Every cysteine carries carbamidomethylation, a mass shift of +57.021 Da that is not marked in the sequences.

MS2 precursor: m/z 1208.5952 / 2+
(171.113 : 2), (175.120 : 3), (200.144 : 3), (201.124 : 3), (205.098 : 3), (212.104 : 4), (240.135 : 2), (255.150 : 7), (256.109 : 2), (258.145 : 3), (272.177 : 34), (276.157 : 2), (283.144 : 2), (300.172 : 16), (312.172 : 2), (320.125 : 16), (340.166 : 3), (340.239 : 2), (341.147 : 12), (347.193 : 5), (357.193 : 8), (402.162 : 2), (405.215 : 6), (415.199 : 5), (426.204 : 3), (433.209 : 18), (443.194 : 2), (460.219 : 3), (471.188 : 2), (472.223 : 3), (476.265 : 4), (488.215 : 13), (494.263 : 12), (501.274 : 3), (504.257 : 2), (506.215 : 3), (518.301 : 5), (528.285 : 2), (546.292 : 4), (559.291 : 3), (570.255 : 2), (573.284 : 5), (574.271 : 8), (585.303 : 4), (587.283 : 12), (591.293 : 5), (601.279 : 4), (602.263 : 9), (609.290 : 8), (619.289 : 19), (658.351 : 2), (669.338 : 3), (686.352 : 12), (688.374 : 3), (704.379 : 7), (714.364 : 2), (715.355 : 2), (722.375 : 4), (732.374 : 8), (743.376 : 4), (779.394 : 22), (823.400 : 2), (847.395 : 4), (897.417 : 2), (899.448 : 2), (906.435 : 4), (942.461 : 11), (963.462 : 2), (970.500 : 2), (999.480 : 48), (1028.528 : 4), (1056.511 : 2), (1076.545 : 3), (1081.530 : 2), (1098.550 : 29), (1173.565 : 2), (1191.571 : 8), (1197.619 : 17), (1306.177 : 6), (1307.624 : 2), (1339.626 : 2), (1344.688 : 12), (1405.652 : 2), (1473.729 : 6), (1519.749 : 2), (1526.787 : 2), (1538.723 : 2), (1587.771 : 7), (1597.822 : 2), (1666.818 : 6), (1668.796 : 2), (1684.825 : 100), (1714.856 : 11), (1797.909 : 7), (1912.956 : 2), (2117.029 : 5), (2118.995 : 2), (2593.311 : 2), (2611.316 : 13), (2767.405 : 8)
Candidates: {"WIGFDIPNEFVVGYGLDFAEK": "99%"}
Formula: C117H162N24O32
Bonds covered: 18 of 20
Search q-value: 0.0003
Protein match: Hypoxanthine phosphoribosyltransferase (hpt, A0ABY3Z0T1)
Location: 160-180
Protein's organism: Streptomyces rimosus
Observed mass: 2415.176 Da
Peak annotations: 171.11 is int. IG; 205.10 is int. GF; 212.10 is int. PN; 258.15 is y2-H2O; 272.18 is a2; 276.16 is y2; 300.17 is b2; 320.13 is int. GFD; 341.15 is int. PNE; 347.19 is y3; 357.19 is b3; 433.21 is int. IGFD; 476.27 is a4; 488.22 is int. PNEF; 494.26 is y4; 504.26 is b4; 587.28 is int. PNEFV; 591.29 is a5; 601.28 is b5-H2O; 609.29 is y5; 619.29 is b5; 686.35 is int. PNEFVV; 704.38 is a6; 714.36 is b6-H2O; 722.38 is y6; 732.37 is b6; 779.39 is y7; 942.46 is y8; 999.48 is y9; 1081.53 is y10-NH3; 1098.55 is y10; 1197.62 is y11; 1344.69 is y12; 1473.73 is y13; 1587.77 is y14; 1666.82 is y15-H2O; 1684.83 is y15; 1797.91 is y16; 2117.03 is y19

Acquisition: The sample analysed here came from Streptomyces rimosus subsp. rimosus. The sample: material: cells. Enzymatic digestion was performed using trypsin. Instrument = Q Exactive HF. The peak lists were processed by MaxQuant, which moves fragments of known charge to their 1+ m/z.